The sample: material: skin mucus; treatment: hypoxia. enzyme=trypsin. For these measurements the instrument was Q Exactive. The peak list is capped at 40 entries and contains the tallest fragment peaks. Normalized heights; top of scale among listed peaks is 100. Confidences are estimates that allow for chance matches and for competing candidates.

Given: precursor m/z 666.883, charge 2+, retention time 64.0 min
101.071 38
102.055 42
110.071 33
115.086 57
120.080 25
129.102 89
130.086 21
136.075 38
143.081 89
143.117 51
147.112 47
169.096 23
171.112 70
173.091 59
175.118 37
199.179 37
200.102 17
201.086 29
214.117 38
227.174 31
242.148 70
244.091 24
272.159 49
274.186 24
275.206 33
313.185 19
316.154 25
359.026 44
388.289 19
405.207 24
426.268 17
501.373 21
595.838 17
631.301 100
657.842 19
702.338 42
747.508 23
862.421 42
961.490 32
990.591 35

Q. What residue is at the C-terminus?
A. That is lysine (K).

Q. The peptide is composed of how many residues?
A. Number of residues: 12.

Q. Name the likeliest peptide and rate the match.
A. AAAENEFVLLKK [0.99]

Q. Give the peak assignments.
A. 147.11 (y1) | 275.21 (y2) | 388.29 (y3) | 501.37 (y4) | 747.51 (y6) | 990.59 (y8) | 595.84 (y10++) | 143.08 (b2) | 214.12 (b3) | 129.10 (y1-H2O) | 130.09 (y1-NH3) | 115.09 (a2) | 102.06 (imm. E) | 120.08 (imm. F)
Probably co-isolated: ILAQLTGTENEQAPENSGK [z=3] - 227.17 (b2) | 405.21 (y4) | 426.27 (b4) | 631.30 (y6) | 702.34 (y7)